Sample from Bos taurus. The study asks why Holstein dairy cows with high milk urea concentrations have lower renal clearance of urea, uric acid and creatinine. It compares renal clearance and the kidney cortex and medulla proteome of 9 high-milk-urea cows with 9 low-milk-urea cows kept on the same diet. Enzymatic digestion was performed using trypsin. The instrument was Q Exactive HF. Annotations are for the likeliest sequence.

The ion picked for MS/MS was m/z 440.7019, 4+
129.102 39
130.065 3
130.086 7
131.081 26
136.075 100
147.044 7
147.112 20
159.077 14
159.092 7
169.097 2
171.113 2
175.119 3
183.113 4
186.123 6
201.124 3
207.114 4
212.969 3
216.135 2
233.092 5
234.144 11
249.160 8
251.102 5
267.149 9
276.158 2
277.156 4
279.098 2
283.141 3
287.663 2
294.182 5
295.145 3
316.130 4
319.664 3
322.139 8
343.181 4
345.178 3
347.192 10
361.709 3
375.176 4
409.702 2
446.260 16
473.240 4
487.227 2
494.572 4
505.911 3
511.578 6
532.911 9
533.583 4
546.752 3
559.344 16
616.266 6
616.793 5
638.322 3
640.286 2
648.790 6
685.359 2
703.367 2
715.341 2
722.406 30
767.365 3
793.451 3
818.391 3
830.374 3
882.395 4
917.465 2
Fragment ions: 129.10 y1-H2O, 130.09 y1-NH3, 136.08 Y immonium, 147.11 y1, 159.09 W immonium, 186.12 internal-GK, 216.14 y2-H2O, 234.14 y2, 251.10 a2, 279.10 b2, 287.66 y5-CH4SO++, 316.13 internal-WE, 319.66 y5++, 345.18 y3-H2O, 375.18 y6-H2O++, 487.23 internal-DGKW, 494.57 y12+++, 532.91 y13+++, 546.75 y9-H2O++, 616.79 y10-CH4SO++, 638.32 y5, 640.29 y10-NH3++, 648.79 y10++, 703.37 y6-CH4SO, 767.37 y6, 818.39 y7-CH4SO, 882.40 y7, 917.47 y8-CH4SO
Possible peptides:
1. YDGKWEVDEM(+15.99)KESK (confidence 0.99)
Formula: C76H114N18O28S; Monoisotopic mass: 1758.7771 Da; Precursor error: +0.8 ppm; Backbone bonds with an ion: 8 of 13; Source protein: Calnexin (CANX, A7Z066); Protein positions: 101-114; Organism: Bos taurus; Neutral mass: 1758.778 Da